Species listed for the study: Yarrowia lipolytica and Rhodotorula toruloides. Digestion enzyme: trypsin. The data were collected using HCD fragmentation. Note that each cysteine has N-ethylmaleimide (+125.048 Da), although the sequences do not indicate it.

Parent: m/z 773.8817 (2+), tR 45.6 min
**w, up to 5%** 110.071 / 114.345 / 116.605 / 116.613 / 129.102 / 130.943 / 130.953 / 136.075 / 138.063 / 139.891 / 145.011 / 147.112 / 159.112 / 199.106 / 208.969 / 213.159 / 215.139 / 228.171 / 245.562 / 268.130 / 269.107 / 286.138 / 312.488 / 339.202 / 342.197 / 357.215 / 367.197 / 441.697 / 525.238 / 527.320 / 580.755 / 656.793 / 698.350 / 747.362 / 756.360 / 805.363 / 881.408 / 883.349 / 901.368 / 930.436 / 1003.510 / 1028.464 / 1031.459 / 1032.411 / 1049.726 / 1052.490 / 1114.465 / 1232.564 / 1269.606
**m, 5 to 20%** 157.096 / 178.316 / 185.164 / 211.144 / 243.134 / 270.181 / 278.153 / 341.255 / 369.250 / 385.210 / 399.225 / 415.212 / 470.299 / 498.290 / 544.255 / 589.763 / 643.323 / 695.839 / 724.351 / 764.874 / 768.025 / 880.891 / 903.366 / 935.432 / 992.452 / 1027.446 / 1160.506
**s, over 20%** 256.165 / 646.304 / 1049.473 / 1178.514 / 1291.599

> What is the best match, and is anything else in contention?
VGVIEGGYEVEHMK
Confidence: 0.99

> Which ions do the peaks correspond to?
110.071 -> imm(H) | 129.102 -> a2 | 136.075 -> imm(Y) | 147.112 -> y1 | 157.096 -> b2 | 185.164 -> internal-VI-CO | 213.159 -> internal-VI | 215.139 -> internal-IE-CO | 228.171 -> a3 | 243.134 -> internal-IE | 256.165 -> b3 | 269.107 -> internal-HM | 270.181 -> internal-GVI | 278.153 -> y2 | 341.255 -> a4 | 369.250 -> b4 | 399.225 -> internal-GVIE | 415.212 -> y3 | 470.299 -> a5 | 498.290 -> b5 | 525.238 -> y9++ | 544.255 -> y4 | 580.755 -> y10-H2O++ | 589.763 -> y10++ | 643.323 -> y5 | 646.304 -> y11++ | 695.839 -> y12++ | 724.351 -> y13++ | 764.874 -> precursor-H2O++ | 935.432 -> y7 | 992.452 -> y8 | 1003.510 -> b10 | 1031.459 -> y9-H2O | 1049.473 -> y9 | 1160.506 -> y10-H2O | 1178.514 -> y10 | 1269.606 -> b12 | 1291.599 -> y11

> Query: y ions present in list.
y1, y2, y3, y4, y5, y7, y8, y9, y10, y11, y12 and y13.

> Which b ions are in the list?
b2, b3, b4, b5, b10 and b12.